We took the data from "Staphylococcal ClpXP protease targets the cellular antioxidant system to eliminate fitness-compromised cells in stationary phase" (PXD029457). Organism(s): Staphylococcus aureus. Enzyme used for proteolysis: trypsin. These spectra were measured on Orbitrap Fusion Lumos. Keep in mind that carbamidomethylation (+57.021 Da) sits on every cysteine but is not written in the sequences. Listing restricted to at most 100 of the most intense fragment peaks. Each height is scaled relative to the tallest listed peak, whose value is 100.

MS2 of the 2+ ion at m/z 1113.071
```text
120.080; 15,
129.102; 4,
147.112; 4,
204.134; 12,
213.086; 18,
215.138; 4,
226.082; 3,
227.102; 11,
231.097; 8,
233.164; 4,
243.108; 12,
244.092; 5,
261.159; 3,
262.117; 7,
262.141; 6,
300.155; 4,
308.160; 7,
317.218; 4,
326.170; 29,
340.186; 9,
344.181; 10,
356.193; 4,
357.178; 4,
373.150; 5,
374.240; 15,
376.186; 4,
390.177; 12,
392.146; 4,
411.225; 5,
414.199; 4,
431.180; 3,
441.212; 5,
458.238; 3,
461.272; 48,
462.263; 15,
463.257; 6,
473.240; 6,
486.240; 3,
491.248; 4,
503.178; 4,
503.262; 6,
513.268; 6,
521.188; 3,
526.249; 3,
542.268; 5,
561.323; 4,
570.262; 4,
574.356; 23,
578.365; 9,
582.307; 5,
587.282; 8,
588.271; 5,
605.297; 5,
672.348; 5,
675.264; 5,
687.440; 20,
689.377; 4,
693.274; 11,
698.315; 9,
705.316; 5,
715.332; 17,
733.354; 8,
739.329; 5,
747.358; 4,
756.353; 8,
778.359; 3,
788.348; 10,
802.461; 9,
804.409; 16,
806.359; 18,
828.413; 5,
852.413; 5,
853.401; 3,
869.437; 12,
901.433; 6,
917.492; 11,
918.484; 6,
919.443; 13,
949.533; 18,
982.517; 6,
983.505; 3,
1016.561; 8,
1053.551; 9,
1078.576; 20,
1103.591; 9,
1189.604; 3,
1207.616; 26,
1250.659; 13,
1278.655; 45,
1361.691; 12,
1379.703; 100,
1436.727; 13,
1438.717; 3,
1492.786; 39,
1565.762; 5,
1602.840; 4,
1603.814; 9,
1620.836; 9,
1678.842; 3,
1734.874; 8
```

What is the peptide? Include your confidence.
1. ETLFNQITAEEFDLISGLGK | 0.99

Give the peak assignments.
y1 (147.112), y2 (204.134), y3 (317.218), y4 (374.240), y5 (461.272), y6 (574.356), y7 (687.440), y8 (802.461), y9 (949.533), y10 (1078.576), y11 (1207.616), y12 (1278.655), y13 (1379.703), y14 (1492.786), y15 (1620.836), y16 (1734.874), b2 (231.097), b3 (344.181), b4 (491.248), b5 (605.297), b6 (733.354), y1-H2O (129.102), y11-H2O (1189.604), y13-H2O (1361.691), y15-H2O (1602.840), y15-NH3 (1603.814), b2-H2O (213.086), b3-H2O (326.170), b4-H2O (473.240), b5-H2O (587.282), b5-NH3 (588.271), b6-H2O (715.332), a4 (463.257), int(TL) (215.138), int(LF-CO) (233.164), int(NQ) (243.108), int(LF) (261.159), int(FN) (262.117), int(NQI) (356.193), int(FDL) (376.186), int(FNQ) (390.177), int(EFD) (392.146), int(LFNQ) (503.262), int(EEFD) (521.188), imm(F) (120.080)

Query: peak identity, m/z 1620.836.
m/z 1620.836 = y15; the last 15 residues (QITAEEFDLISGLGK), charge 1+.

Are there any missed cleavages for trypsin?
Count: 0.

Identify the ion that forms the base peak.
Identity of m/z 1379.703: y13 - the last 13 residues (TAEEFDLISGLGK), charge 1+.